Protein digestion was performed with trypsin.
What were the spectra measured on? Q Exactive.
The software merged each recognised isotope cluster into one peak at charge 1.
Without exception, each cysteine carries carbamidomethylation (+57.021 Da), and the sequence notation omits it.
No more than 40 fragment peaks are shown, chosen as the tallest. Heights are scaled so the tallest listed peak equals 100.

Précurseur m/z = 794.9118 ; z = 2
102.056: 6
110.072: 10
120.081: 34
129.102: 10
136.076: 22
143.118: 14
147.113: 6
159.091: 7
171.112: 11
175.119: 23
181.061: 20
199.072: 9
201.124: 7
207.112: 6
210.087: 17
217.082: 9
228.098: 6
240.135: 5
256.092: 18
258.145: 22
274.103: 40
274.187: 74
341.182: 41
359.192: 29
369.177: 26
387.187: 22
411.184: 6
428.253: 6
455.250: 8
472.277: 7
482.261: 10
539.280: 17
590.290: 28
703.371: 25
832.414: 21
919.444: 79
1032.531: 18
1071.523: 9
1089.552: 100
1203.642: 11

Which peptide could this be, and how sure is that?
ESGLLGLSEISNDVR (confidence 99%)

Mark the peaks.
y10 1089.552
y8 919.444
y2 274.187
b3 274.103
a4 359.192
y5 590.290
b4-H2O 369.177
y6 703.371
y1 175.119
internal SGL 258.145
b4 387.187
y7 832.414
y9 1032.531
b3-H2O 256.092
b6-H2O 539.280
internal GL-CO 143.118
internal GL 171.112
b5-H2O 482.261
b2-H2O 199.072
b2 217.082
internal LS 201.124
a1 102.056
internal SGL-H2O 240.135

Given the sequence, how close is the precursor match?
Calculated m/z: 794.9125; error: -0.9 ppm.

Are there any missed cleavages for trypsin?
No missed cleavages.

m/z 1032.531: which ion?
m/z 1032.531 is assigned as y9, that is, the last 9 residues (LSEISNDVR), charge 1+.